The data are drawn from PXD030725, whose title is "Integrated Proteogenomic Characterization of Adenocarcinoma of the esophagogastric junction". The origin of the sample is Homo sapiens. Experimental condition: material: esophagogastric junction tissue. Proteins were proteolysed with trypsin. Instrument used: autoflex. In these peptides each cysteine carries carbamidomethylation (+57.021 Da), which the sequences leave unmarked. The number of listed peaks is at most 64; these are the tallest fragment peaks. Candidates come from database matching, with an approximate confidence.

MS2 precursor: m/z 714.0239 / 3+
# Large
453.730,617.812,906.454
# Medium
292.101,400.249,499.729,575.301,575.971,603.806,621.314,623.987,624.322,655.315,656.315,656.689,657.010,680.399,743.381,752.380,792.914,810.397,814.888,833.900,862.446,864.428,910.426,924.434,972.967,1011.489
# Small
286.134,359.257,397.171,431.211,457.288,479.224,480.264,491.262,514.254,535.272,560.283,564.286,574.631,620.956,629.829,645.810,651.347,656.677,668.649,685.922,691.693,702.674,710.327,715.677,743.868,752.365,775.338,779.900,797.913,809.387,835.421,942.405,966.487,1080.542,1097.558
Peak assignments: y7 752.380, y9 +PG 906.454, y9^2 453.730, y15^2 792.914, y18^3 +VFH 656.677, b6 655.315, b10 1097.558, b11^2 +H 617.812, b14^2 +PGP 743.381, y18^3 13C 657.010
Candidate: GDVFHVLDTLHPGPGQSHAR [probable, 90%]
Calculated mass: 2139.0610 Da
Precursor error: -5.2 ppm
Backbone bonds with an ion: 7 of 19
Species: Homo sapiens
Observed mass: 2139.050 Da